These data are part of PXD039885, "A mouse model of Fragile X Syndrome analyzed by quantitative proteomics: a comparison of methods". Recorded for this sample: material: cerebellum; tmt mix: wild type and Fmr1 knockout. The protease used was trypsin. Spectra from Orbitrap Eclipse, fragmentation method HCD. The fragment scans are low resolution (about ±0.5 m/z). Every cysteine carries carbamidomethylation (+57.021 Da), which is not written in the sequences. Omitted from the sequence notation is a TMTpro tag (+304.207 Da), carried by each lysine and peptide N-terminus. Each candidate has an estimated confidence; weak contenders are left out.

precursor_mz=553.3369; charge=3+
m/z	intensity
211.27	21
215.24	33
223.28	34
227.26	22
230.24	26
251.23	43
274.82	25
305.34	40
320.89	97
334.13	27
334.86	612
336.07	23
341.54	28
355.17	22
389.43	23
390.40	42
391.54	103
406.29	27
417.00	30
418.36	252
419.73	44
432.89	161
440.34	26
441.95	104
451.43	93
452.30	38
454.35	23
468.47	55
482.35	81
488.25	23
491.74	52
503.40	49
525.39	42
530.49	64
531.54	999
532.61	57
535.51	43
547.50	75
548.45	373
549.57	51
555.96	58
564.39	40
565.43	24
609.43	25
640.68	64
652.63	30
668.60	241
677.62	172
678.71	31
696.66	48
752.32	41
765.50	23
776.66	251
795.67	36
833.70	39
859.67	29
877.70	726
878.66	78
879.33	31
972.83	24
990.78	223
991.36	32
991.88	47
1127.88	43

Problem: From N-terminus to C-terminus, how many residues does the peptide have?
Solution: The peptide has 11 residues.

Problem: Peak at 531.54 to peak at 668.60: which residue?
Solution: A gap of 137.06 fits histidine (H), residue mass 137.06.

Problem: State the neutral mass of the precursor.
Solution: Using (m/z − 1.00728) × 3, the mass is 1656.989 Da.

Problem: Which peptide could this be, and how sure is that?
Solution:
* LIHITVEPLYR	almost certain, 99%

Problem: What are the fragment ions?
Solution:
334.86 b(3)²⁺
390.40 a(1)
391.54 b(4)²⁺
418.36 b(1)
432.89 b(5)-H2O²⁺
441.95 b(5)²⁺
451.43 y(3)
452.30 y(3) iso1
482.35 b(6)-H2O²⁺
530.49 y(4)-H2O
531.54 b(2)
532.61 b(2) iso1
548.45 y(4)
549.57 y(4) iso1
640.68 a(3)
668.60 b(3)
677.62 y(5)
678.71 y(5) iso1
776.66 y(6)
877.70 y(7)
878.66 y(7) iso1
990.78 y(8)
1127.88 y(9)

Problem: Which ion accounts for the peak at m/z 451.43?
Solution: The ion y(3) accounts for m/z 451.43: the last 3 residues (LYR), charge 1+.

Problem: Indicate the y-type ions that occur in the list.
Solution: y3, y4, y5, y6, y7, y8 and y9.

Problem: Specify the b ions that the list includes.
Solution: b1, b2, b3, b4 and b5.

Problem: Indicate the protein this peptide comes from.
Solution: THO complex subunit 2 (Thoc2, B1AZI6), residues 386 to 396.